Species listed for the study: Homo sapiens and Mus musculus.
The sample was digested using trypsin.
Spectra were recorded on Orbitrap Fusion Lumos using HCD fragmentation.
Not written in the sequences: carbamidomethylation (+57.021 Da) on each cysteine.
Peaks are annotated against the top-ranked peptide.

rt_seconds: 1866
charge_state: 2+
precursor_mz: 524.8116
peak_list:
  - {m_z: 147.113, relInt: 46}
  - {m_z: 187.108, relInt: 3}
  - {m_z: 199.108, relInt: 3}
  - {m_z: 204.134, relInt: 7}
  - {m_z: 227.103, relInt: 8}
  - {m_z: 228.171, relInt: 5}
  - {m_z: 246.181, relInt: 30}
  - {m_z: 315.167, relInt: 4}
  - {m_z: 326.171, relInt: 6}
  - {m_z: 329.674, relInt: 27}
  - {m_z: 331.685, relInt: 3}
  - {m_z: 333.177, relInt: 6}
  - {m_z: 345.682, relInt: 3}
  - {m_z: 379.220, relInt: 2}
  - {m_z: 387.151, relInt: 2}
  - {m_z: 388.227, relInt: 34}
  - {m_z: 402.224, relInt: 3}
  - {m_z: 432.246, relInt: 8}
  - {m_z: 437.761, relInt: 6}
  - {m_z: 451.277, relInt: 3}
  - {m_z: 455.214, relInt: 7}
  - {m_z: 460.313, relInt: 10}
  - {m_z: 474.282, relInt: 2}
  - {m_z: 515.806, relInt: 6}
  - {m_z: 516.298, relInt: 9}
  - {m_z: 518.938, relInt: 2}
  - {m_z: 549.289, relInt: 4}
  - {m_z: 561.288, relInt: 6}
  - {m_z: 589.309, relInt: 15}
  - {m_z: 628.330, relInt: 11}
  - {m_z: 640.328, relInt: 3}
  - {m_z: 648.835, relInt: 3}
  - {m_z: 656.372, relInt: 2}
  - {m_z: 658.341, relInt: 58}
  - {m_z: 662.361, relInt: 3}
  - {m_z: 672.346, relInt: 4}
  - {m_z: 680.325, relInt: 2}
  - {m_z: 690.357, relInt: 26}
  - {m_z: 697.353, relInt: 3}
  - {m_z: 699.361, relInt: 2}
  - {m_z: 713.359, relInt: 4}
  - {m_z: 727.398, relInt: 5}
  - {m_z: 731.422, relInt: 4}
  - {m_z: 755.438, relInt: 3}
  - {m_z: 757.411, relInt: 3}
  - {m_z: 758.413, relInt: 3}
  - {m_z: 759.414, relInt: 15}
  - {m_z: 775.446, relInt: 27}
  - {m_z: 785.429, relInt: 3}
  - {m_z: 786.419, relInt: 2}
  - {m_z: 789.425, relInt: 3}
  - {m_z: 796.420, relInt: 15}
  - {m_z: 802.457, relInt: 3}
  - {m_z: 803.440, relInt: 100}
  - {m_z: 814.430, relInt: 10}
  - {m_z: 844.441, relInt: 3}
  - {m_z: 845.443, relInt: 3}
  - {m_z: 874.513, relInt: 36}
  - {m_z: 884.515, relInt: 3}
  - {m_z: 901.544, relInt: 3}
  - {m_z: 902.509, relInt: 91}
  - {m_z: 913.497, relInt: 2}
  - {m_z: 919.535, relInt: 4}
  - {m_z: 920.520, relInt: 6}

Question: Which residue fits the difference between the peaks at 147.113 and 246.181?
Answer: Taking the difference yields 99.068, in agreement with valine (V), residue mass 99.068.

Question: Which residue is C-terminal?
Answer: That is lysine (K).

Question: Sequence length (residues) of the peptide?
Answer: A total of 9 residues.

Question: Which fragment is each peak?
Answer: 147.113 y1, 246.181 y2, 460.313 y4, 901.544 y8, 451.277 y8^2, 474.282 b4, 589.309 b5, 690.357 b6, 345.682 b6^2, 803.440 b7, 402.224 b7^2, 902.509 b8, 228.171 y2-H2O, 672.346 b6-H2O, 785.429 b7-H2O, 786.419 b7-NH3, 662.361 a6, 775.446 a7, 874.513 a8, 515.806 precursor-H2O^2, 516.298 precursor-NH3^2

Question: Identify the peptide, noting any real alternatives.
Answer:
1. FGLRDTIVK, 99%